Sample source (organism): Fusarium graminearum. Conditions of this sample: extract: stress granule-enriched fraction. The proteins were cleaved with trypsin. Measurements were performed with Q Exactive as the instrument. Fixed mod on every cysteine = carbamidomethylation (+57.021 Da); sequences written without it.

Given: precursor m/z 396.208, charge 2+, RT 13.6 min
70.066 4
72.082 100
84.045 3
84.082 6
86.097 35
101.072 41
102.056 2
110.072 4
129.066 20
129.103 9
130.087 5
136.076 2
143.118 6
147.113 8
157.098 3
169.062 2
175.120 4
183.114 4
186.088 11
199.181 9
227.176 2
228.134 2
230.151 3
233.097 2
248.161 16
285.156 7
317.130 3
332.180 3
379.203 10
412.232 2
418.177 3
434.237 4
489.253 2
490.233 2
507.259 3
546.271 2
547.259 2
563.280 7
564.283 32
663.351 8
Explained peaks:
147.113 → y_1 +K
248.161 → y_2 +T
379.203 → y_3 +M
507.259 → y_4 +Q
564.283 → y_5 +G
663.351 → y_6 +V
332.180 → y_6²⁺
129.066 → b_2 +GA
228.134 → b_3 +V
285.156 → b_4 +G
129.103 → y_1-H2O
130.087 → y_1-NH3
230.151 → y_2-H2O
489.253 → y_4-H2O
490.233 → y_4-NH3
546.271 → y_5-H2O
547.259 → y_5-NH3
101.072 → a_2
157.098 → int VG
186.088 → int GQ
233.097 → int MT
317.130 → int GQM
418.177 → int GQMT
72.082 → imm V
84.045 → imm Q-NH3
84.082 → imm K-NH3
Matches:
#1 GAVGQMTK (0.99)
Neutral mass: 790.401 Da